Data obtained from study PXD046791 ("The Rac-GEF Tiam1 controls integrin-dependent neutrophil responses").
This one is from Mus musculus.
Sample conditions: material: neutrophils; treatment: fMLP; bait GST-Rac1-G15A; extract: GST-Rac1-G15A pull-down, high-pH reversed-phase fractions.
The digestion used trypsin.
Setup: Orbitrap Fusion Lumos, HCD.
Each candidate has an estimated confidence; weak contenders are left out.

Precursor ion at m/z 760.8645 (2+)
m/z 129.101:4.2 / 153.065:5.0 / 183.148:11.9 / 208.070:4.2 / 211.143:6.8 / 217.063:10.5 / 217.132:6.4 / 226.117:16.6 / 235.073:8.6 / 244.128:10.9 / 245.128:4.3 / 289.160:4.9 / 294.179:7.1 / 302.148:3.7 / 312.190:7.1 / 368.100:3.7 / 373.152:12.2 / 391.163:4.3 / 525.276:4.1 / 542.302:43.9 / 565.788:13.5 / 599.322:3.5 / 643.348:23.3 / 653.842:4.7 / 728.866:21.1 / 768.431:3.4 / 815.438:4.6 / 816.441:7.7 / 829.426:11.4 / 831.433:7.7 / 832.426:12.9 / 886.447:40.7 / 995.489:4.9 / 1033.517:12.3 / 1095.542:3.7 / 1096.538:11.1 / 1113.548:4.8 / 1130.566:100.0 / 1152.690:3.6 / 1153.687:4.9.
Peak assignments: 129.10 is a2+, 217.06 is int SM[+15.9949]-H2O, 217.13 is int PF-CO, 226.12 is b3-H2O+, 235.07 is int SM[+15.9949], 244.13 is b3+, 245.13 is int PF, 289.16 is y2+, 302.15 is int PFG, 373.15 is b4-H2O+, 391.16 is b4+, 525.28 is y5-NH3+, 542.30 is y5+, 565.79 is y10++, 643.35 is y6+, 728.87 is precursor-CH4SO++, 829.43 is y7+, 886.45 is y8+, 1033.52 is y9+, 1113.55 is y10-NH3+, 1130.57 is y10+
Shortlist:
* GVSM[+15.9949]PFGWTPGVNR (very high)
Formula: C68H101N19O19S
Share of listed intensity explained: 75%
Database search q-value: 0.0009
From protein: Myeloperoxidase (Mpo, P11247)
Peptide ends: one end was not made by the enzyme